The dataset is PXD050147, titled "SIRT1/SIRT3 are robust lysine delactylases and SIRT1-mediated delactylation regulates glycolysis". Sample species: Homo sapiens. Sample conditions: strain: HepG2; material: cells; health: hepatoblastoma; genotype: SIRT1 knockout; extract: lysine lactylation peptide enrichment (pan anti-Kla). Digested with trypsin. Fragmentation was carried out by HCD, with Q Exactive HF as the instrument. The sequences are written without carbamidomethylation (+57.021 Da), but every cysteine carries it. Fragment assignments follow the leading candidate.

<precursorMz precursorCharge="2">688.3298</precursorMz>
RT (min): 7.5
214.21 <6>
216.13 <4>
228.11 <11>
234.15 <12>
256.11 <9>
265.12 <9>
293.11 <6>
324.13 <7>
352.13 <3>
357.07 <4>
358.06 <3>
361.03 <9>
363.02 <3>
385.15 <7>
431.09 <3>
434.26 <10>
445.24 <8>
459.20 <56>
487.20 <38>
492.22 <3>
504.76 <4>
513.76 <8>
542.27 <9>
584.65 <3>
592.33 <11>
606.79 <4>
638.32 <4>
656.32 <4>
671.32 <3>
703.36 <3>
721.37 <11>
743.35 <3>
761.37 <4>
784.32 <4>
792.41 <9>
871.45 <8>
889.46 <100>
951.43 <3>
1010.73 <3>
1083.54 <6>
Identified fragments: 234.15 y2 +SK, 434.26 y3 +K(+72.02), 592.33 y5 +GT, 721.37 y6 +E, 792.41 y7 +A, 889.46 y8 +P, 445.24 y8(2+), 513.76 y9(2+) +H, 1083.54 y10 +G, 542.27 y10(2+), 606.79 y11(2+) +E, 293.11 b2 +YE, 487.20 b4 +GH, 784.32 b7 +PAE, 216.13 y2-H2O, 703.36 y6-H2O, 871.45 y8-H2O, 504.76 y9-H2O(2+), 265.12 a2, 459.20 a4, 324.13 internal-EGH
Ranking:
  YEGHPAEGTK(+72.02)SK, probability 0.75